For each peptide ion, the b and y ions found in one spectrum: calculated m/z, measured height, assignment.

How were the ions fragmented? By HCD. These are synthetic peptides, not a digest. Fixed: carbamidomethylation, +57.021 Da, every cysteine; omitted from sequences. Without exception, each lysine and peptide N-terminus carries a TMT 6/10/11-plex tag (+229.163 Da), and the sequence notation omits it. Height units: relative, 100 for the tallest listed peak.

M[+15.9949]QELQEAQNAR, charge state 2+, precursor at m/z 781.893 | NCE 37
175.119	86 (y1)
246.156	19 (y2)
360.199	16 (y3)
377.206	16 (b1)
488.258	13 (y4)
505.264	9 (b2)
559.295	100 (y5)
634.307	17 (b3)
688.337	30 (y6)
747.391	19 (b4)
816.396	43 (y7)
875.449	11 (b5)
929.480	67 (y8)
1004.492	15 (b6)
1058.522	51 (y9)
1075.529	7 (b7)
1186.581	73 (y10)

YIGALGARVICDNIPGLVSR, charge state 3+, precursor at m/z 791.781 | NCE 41
175.119	78 (y1)
262.151	23 (y2)
314.692	5 (y6(2+))
361.219	10 (y3)
393.234	77 (b1)
474.303	6 (y4)
506.318	28 (b2)
516.314	23 (b8(2+))
531.325	11 (y5)
563.339	31 (b3)
565.848	7 (b9(2+))
622.390	12 (b10(2+))
628.378	100 (y6)
634.376	69 (b4)
702.405	8 (b11(2+))
741.462	18 (y7)
747.460	38 (b5)
759.919	74 (b12(2+))
785.430	3 (y14(2+))
804.482	25 (b6)
816.940	81 (b13(2+))
855.505	75 (y8)
873.482	17 (b14(2+))
875.519	9 (b7)
922.009	4 (b15(2+))
934.512	15 (y18(2+))
950.519	15 (b16(2+))
970.532	12 (y9)
991.054	16 (y19(2+))
1007.061	4 (b17(2+))
1100.111	7 (b19(2+))
1130.562	22 (y10)
1243.646	14 (y11)
1342.715	9 (y12)

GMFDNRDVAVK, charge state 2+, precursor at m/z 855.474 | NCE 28
287.192	9 (b1)
376.276	63 (y1)
418.232	14 (b2)
458.793	3 (y6(2+))
475.344	18 (y2)
515.814	100 (y7(2+))
533.253	8 (b7(2+))
546.381	17 (y3)
565.301	8 (b3)
573.327	5 (y8(2+))
618.306	10 (b9(2+))
645.450	35 (y4)
667.840	6 (b10(2+))
680.328	63 (b4)
712.382	4 (y10(2+))
760.477	17 (y5)
794.370	5 (b5)
950.472	12 (b6)
1030.621	47 (y7)
1065.499	30 (b7)
1145.648	5 (y8)
1164.567	5 (b8)
1235.604	10 (b9)
1292.716	5 (y9)
1334.672	20 (b10)

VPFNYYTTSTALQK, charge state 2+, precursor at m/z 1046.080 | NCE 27
329.239	100 (b1)
376.276	15 (y1)
426.291	1 (b2)
504.334	10 (y2)
573.360	3 (b3)
617.418	7 (y3)
687.403	4 (b4)
688.456	6 (y4)
789.503	3 (y5)
850.466	4 (b5)
876.535	5 (y6)
881.964	16 (y13(2+))
977.583	5 (y7)
1013.529	4 (b6)
1078.631	7 (y8)
1114.577	1 (b7)
1215.625	1 (b8)
1241.694	4 (y9)
1404.757	2 (y10)
1474.742	1 (b11)
1518.800	1 (y11)
1587.826	1 (b12)
1762.921	8 (y13)

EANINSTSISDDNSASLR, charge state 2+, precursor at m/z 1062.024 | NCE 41
175.119	52 (y1)
288.203	6 (y2)
359.213	83 (b1)
375.235	7 (y3)
430.250	47 (b2)
446.272	14 (y4)
533.304	10 (y5)
544.293	100 (b3)
647.347	91 (y6)
657.377	28 (b4)
762.374	47 (y7)
771.420	29 (b5)
858.452	13 (b6)
959.500	7 (b7)
964.433	6 (y9)
1046.532	9 (b8)
1077.517	4 (y10)
1164.549	7 (y11)
1265.597	3 (y12)
1352.629	4 (y13)
1466.672	4 (y14)

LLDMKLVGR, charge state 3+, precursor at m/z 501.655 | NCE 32
175.119	14 (y1)
232.140	3 (y2)
331.209	2 (y3)
343.254	8 (b1)
401.279	2 (y5(2+))
444.293	2 (y4)
456.338	3 (b2)
466.799	100 (y6(2+))
524.313	5 (y7(2+))
530.335	29 (b5(2+))
571.365	49 (b3)
580.855	17 (y8(2+))
586.878	29 (b6(2+))
636.412	22 (b7(2+))
664.922	28 (b8(2+))

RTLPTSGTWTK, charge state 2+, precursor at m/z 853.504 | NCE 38
376.276	100 (y1)
386.271	43 (b1)
477.323	50 (y2)
487.319	17 (b2)
600.403	17 (b3)
663.403	23 (y3)
764.450	10 (y4)
821.472	100 (y5)
908.504	13 (y6)
1009.552	10 (y7)
1106.604	47 (y8)
1219.688	13 (y9)
1320.736	10 (y10)
1330.732	10 (b10)

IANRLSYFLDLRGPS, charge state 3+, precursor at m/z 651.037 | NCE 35
203.103	14 (y2)
260.124	11 (y3)
342.721	13 (b4(2+))
343.254	8 (b1)
399.263	2 (b5(2+))
414.291	7 (b2)
416.225	2 (y4)
442.779	3 (b6(2+))
524.311	5 (b7(2+))
528.334	5 (b3)
529.309	100 (y5)
597.845	10 (b8(2+))
644.336	11 (y6)
654.387	7 (b9(2+))
711.901	85 (b10(2+))
757.420	8 (y7)
768.443	6 (b11(2+))
804.928	2 (y14(2+))
904.489	7 (y8)
1067.552	3 (y9)
1154.584	4 (y10)
1194.683	2 (b8)
1267.668	5 (y11)

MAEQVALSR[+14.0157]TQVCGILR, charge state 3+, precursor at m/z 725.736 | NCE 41
175.119	55 (y1)
288.203	6 (y2)
359.207	100 (y6(2+))
361.211	13 (b1)
432.248	12 (b2)
458.309	6 (y4)
561.290	23 (b3)
618.339	10 (y5)
689.349	34 (b4)
694.396	4 (y12(2+))
717.408	21 (y6)
729.900	7 (b11(2+))
788.417	14 (b5)
807.959	4 (y14(2+))
845.466	12 (y7)
859.455	19 (b6)
872.480	3 (y15(2+))
887.961	17 (b14(2+))
907.999	7 (y16(2+))
944.503	4 (b15(2+))
946.514	11 (y8)
972.539	6 (b7)
1001.045	6 (b16(2+))
1059.571	3 (b8)